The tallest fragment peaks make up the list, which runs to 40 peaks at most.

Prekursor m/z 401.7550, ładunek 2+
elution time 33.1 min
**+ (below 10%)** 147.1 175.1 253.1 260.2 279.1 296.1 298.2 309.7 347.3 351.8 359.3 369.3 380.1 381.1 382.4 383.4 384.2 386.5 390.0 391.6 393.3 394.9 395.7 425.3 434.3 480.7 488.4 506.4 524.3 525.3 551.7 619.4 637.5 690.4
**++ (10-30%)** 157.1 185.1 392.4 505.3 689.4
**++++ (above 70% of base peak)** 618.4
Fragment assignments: y1+ at 147.1, y2+ at 260.2, y3+ at 347.3, y4+ at 434.3, y5+ at 505.3, y5++ at 253.1, y6+ at 618.4, y7+ at 689.4, b2+ at 185.1, b3+ at 298.2, b4+ at 369.3, y5-NH3+ at 488.4, a2+ at 157.1, y5+ isotope at 506.4, y6+ isotope at 619.4, y7+ isotope at 690.4
Top hit: IALASSIK (99%)
Mods: none
Theoretical neutral mass: 801.4960 Da
Precursor error: -0.7 ppm
Cleavages seen: 7 of 7
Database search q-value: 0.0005
From protein: Transcriptional regulator, TPR family (CD630_36680, Q181S0)
Location: 340-347
Measured neutral mass: 801.495 Da
Order not shown by the fragments: none

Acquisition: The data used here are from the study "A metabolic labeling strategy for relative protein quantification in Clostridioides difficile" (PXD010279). Species of origin: Clostridioides difficile 630. Experimental condition: strain: 630Δerm; material: cells; extract: cytosolic protein fraction; medium: brain heart infusion (BHI) complex medium; time: late exponential phase; internal standard: 15N-labelled cells grown on 15N-CDCM. The digestion used trypsin. Instrument used: LTQ Orbitrap Velos. Fragmentation used: CID. Fragment tolerance: 0.5 m/z.